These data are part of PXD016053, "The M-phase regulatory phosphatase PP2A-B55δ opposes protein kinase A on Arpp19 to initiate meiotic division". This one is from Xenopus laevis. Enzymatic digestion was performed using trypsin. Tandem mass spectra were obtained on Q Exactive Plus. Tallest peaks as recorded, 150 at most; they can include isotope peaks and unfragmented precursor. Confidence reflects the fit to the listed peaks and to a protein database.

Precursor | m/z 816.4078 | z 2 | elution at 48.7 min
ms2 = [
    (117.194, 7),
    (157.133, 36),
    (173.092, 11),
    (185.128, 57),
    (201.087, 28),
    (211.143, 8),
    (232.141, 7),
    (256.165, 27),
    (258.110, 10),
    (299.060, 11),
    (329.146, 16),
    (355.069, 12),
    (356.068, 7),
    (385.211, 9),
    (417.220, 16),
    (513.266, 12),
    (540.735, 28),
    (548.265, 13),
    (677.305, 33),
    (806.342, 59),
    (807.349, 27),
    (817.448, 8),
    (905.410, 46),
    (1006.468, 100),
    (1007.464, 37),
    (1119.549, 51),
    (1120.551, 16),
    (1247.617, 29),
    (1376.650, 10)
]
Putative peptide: ALAEQLTVEEMGQGR
Reliability: near certain, 99%
Competing matches: none in contention
Mods: none
Chemical formula: C67H114N20O25S
Error: +1.6 ppm
Matched intensity: 89%
Bonds covered: 11 of 14
Observed mass: 1630.801 Da
Order not fixed by the main ion series: A1-L2, G12-Q13, G14-R15
Peaks accounted for:
157.133  a2
173.092  internal-AE-CO
185.128  b2
201.087  internal-AE
232.141  y2
256.165  b3
258.110  internal-EQ
329.146  internal-AEQ
385.211  b4
417.220  y4
513.266  b5
548.265  y5
677.305  y6
806.342  y7
807.349  y7 iso1
905.410  y8
1006.468  y9
1007.464  y9 iso1
1119.549  y10
1120.551  y10 iso1
1247.617  y11
1376.650  y12